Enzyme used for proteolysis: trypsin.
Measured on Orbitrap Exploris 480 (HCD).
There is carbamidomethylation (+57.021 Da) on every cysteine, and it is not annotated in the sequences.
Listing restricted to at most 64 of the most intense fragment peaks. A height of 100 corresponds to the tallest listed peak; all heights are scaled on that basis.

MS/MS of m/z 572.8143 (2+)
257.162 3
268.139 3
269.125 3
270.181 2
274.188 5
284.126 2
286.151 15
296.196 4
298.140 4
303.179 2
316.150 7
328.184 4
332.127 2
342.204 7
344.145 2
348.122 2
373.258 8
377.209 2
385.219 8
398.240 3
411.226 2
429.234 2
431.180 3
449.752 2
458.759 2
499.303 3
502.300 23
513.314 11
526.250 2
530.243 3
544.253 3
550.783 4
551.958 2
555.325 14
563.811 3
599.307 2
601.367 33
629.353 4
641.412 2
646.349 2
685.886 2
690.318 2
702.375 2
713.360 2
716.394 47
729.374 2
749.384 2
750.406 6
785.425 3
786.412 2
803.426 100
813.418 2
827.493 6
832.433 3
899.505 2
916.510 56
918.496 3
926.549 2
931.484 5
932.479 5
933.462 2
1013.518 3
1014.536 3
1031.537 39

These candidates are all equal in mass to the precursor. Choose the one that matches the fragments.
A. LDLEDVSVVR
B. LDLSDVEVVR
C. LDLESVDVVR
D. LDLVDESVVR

Option B.

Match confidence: firm
Fragment annotation: 274.188 y2, 373.258 y3, 502.300 y4, 601.367 y5, 716.394 y6, 803.426 y7, 916.510 y8, 458.759 y8++, 1031.537 y9, 342.204 b3, 429.234 b4, 257.162 y2-NH3, 449.752 y8-H2O++, 1013.518 y9-H2O, 411.226 b4-H2O, 526.250 b5-H2O, 563.811 parent-H2O++, 298.140 internal-DLS-H2O, 316.150 internal-DLS, 328.184 internal-VEV, 344.145 internal-DVE, 431.180 internal-DLSD